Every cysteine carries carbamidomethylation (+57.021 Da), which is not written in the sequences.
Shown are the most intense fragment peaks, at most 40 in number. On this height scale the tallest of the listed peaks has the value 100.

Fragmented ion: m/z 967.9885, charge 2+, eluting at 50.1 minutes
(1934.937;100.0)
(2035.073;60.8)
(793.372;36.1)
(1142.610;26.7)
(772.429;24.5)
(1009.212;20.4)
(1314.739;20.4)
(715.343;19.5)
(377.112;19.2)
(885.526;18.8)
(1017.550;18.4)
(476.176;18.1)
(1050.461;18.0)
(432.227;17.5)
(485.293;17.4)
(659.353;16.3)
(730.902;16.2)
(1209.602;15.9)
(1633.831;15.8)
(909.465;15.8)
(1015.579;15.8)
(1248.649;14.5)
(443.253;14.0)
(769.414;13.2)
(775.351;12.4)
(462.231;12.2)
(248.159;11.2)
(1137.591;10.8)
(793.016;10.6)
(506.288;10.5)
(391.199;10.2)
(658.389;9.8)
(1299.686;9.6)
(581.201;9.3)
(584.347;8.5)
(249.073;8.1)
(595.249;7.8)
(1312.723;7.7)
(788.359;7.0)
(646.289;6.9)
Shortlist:
1. SCEVFGIQELNIIEQR (confidence 99%)
Formula: C83H135N23O28S
Calculated monoisotopic mass: 1933.9568 Da
Explained intensity: 24%
Backbone bonds with an ion: 8 of 15
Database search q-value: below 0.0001
From protein: tRNA (guanosine(18)-2'-O)-methyltransferase (trmH, A0A1M6WMH3)
Residues: 52-67
Residues the ladder does not order: S1-E3, G6-I7, Q8-E9, E14-R16
Fragment ions:
(1934.937;100.0) = ?
(2035.073;60.8) = ?
(793.372;36.1) = ?
(1142.610;26.7) = y_9
(772.429;24.5) = y_6
(1009.212;20.4) = ?
(1314.739;20.4) = ?
(715.343;19.5) = ?
(377.112;19.2) = b_3
(885.526;18.8) = y_7
(1017.550;18.4) = ?
(476.176;18.1) = b_4
(1050.461;18.0) = b_9
(432.227;17.5) = y_3
(485.293;17.4) = ?
(659.353;16.3) = ?
(730.902;16.2) = ?
(1209.602;15.9) = ?
(1633.831;15.8) = ?
(909.465;15.8) = ?
(1015.579;15.8) = ?
(1248.649;14.5) = ?
(443.253;14.0) = ?
(769.414;13.2) = ?
(775.351;12.4) = b_7-H2O
(462.231;12.2) = ?
(248.159;11.2) = ?
(1137.591;10.8) = ?
(793.016;10.6) = ?
(506.288;10.5) = ?
(391.199;10.2) = ?
(658.389;9.8) = y_5
(1299.686;9.6) = ?
(581.201;9.3) = ?
(584.347;8.5) = ?
(249.073;8.1) = ?
(595.249;7.8) = ?
(1312.723;7.7) = y_11
(788.359;7.0) = ?
(646.289;6.9) = ?

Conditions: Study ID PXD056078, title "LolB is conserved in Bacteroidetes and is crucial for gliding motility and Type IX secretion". organism=Flavobacterium johnsoniae. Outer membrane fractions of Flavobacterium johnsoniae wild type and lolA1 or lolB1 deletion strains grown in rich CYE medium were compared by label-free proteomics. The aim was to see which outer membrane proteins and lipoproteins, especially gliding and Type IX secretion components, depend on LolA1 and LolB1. Digestion was done with trypsin. Instrument of acquisition: timsTOF Pro.